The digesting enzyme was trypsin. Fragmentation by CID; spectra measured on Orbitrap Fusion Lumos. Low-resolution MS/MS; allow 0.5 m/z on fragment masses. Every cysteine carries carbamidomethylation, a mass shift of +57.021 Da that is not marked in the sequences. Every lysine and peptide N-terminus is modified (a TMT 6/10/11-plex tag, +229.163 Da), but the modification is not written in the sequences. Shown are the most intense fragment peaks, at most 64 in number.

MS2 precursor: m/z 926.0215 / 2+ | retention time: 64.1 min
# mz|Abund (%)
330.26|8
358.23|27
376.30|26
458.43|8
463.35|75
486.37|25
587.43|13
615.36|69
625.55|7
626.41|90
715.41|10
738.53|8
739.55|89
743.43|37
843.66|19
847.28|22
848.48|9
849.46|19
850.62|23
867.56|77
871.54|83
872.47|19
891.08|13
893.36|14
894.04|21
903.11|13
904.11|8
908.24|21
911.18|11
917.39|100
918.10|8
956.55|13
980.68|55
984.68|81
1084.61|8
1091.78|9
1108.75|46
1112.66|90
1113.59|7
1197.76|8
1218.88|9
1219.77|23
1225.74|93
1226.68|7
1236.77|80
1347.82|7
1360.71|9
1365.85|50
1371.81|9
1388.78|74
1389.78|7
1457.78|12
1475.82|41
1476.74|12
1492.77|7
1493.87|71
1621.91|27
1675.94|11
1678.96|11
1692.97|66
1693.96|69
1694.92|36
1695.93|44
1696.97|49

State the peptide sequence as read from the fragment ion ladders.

Neutral mass 1850.028 Da (precursor m/z 926.0215, 2+).

y series | from C-terminus | start H2O + H+ (19.018):
y1 376.30: +357.28 = K(+229.16)
y2 463.35: +87.05 = S
y3 626.41: +163.06 = Y
y4 739.55: +113.14 = L/I
y5 867.56: +128.01 = Q
y6 980.68: +113.12 = L/I
y7 1108.75: +128.07 = Q
y8 1236.77: +128.02 = Q
y9 1365.85: +129.08 = E
y10 1493.87: +128.02 = Q
From the last y ion up to MH+: 357.17 = Q with the terminal +229.16

b ions in order from the N-terminus, measured from a proton (1.007):
b1 358.23: +357.22 = Q with the terminal +229.16
b2 486.37: +128.14 = Q
b3 615.36: +128.99 = E
b4 743.43: +128.07 = Q
b5 871.54: +128.11 = Q
b6 984.68: +113.14 = L/I
b7 1112.66: +127.98 = Q
b8 1225.74: +113.08 = L/I
b9 1388.78: +163.04 = Y
b10 1475.82: +87.04 = S
Beyond the last b ion, up to the whole peptide (MH+, less water): 357.21 = K(+229.16)

The peptide matched here is QQEQQLQLYSK; its mass is calculated as 1850.030 Da. The mass differences alone cannot distinguish L from I.

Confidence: 0.99
Peak assignments: 917.39 p-H2O++; 1225.74 b8; 626.41 y3; 1112.66 b7; 739.55 y4; 871.54 b5; 984.68 b6; 1236.77 y8; 867.56 y5; 463.35 y2; 1388.78 b9; 1493.87 y10; 615.36 b3; 980.68 y6; 1365.85 y9; 1108.75 y7; 1475.82 b10; 743.43 b4; 358.23 b1; 376.30 y1; 486.37 b2; 850.62 y5-NH3; 1219.77 y8-NH3; 849.46 y5-H2O; 872.47 b5 13C; 956.55 a6; 587.43 a3; 1476.74 b10 13C; 1457.78 b10-H2O; 715.41 a4; 1371.81 b9-NH3; 1084.61 a7; 1197.76 a8; 330.26 a1; 738.53 y10-H2O++; 458.43 a2; 1113.59 b7 13C; 1389.78 b9 13C; 1347.82 y9-H2O; 1226.68 b8 13C